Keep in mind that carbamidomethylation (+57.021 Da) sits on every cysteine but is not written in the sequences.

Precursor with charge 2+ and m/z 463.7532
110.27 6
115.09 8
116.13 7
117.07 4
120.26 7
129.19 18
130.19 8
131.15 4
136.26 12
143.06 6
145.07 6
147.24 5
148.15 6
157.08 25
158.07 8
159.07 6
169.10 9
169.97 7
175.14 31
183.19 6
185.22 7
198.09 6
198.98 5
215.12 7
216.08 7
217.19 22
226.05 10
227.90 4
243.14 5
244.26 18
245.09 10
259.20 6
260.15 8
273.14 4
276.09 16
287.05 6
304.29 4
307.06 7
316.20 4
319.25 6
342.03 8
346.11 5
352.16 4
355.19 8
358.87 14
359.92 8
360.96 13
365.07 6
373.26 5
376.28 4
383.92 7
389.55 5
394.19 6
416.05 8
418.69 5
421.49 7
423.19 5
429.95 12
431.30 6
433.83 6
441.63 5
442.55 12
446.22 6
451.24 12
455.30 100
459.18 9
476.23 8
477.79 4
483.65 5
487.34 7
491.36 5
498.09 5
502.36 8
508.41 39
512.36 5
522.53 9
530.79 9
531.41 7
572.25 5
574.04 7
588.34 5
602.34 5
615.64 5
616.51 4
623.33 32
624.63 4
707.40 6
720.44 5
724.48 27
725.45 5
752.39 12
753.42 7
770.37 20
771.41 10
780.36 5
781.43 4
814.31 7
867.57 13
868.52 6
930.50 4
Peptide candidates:
1) RFFGPFR - 0.95
Modifications: none
Calculated monoisotopic mass: 925.4923 Da
Error: -0.4 ppm
Matched intensity: 24%
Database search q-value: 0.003
Measured neutral mass: 925.492 Da
Residues the ladder does not order: P5-F6
Identified fragments: a1 at 129.19 | y1-H2O at 157.08 | y1 at 175.14 | a2 at 276.09 | a3 at 423.19 | b3 at 451.24 | y4 at 476.23 | b4 at 508.41 | b5-NH3 at 588.34 | y5 at 623.33 | b6 at 752.39 | y6 at 770.37 | y6 M+1 at 771.41

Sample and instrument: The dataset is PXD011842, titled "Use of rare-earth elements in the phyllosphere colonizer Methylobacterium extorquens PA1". Sample origin: Methylorubrum extorquens PA1. The sample: strain: PA1; material: bacterial cells. The proteins had been digested by trypsin. Fragment spectra were generated by HCD and measured on Orbitrap Fusion. The fragment scans are low resolution (about ±0.5 m/z).